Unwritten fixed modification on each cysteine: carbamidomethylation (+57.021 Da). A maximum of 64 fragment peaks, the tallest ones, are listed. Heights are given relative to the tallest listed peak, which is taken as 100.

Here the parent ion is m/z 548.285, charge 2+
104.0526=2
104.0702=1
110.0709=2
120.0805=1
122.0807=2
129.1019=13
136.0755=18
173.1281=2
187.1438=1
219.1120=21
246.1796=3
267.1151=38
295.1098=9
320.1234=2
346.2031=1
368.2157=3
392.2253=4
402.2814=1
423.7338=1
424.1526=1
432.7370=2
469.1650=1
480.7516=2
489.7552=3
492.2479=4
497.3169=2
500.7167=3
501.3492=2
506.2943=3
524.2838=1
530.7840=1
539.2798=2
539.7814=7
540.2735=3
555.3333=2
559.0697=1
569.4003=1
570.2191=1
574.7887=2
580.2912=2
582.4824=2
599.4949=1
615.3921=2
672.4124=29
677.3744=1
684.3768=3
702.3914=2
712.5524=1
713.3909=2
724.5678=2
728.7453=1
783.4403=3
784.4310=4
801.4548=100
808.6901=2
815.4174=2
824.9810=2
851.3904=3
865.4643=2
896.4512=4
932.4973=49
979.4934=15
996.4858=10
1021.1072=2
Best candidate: YMEGNVRKV (99%)
Modifications: none; Formula: C47H78N14O14S; Share of listed intensity explained: 64%; Bonds covered: 7 of 8; Stretches of unproven order: K8-V9
Assignments:
104.0526=2 <imm(M)>
104.0702=1 <?>
110.0709=2 <?>
120.0805=1 <?>
122.0807=2 <?>
129.1019=13 <?>
136.0755=18 <imm(Y)>
173.1281=2 <?>
187.1438=1 <?>
219.1120=21 <?>
246.1796=3 <y2>
267.1151=38 <a2>
295.1098=9 <b2>
320.1234=2 <?>
346.2031=1 <?>
368.2157=3 <?>
392.2253=4 <y7-H2O++>
402.2814=1 <y3>
423.7338=1 <?>
424.1526=1 <b3>
432.7370=2 <?>
469.1650=1 <?>
480.7516=2 <?>
489.7552=3 <?>
492.2479=4 <?>
497.3169=2 <?>
500.7167=3 <?>
501.3492=2 <y4>
506.2943=3 <?>
524.2838=1 <?>
530.7840=1 <?>
539.2798=2 <parent-H2O++>
539.7814=7 <?>
540.2735=3 <?>
555.3333=2 <?>
559.0697=1 <?>
569.4003=1 <?>
570.2191=1 <?>
574.7887=2 <?>
580.2912=2 <?>
582.4824=2 <?>
599.4949=1 <?>
615.3921=2 <y5>
672.4124=29 <y6>
677.3744=1 <?>
684.3768=3 <?>
702.3914=2 <?>
712.5524=1 <?>
713.3909=2 <?>
724.5678=2 <?>
728.7453=1 <?>
783.4403=3 <y7-H2O>
784.4310=4 <y7-NH3>
801.4548=100 <y7>
808.6901=2 <?>
815.4174=2 <?>
824.9810=2 <?>
851.3904=3 <?>
865.4643=2 <?>
896.4512=4 <?>
932.4973=49 <y8>
979.4934=15 <?>
996.4858=10 <?>
1021.1072=2 <?>

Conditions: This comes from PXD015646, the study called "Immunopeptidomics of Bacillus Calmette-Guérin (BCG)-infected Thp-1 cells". PMA-differentiated THP-1 cells infected with BCG-GFP; lysis, immunoprecipitation with W6/32 (HLA class I), acid elution, RP-HPLC cleanup into two pooled fractions (odd/even); nanoLC-MS/MS on Orbitrap Fusion Lumos, HCD, searched with no enzyme specificity. Sample details: organism: Homo sapiens infected with Mycobacterium bovis BCG; strain: THP-1; material: macrophage-like cells (PMA-differentiated); treatment: infection with BCG-GFP; extract: HLA class I-bound peptides (W6/32 immunoprecipitation); fraction: pooled odd HPLC fractions. Take into account that no protease digestion was applied to these peptides. The mass spectrometer was Orbitrap Fusion Lumos.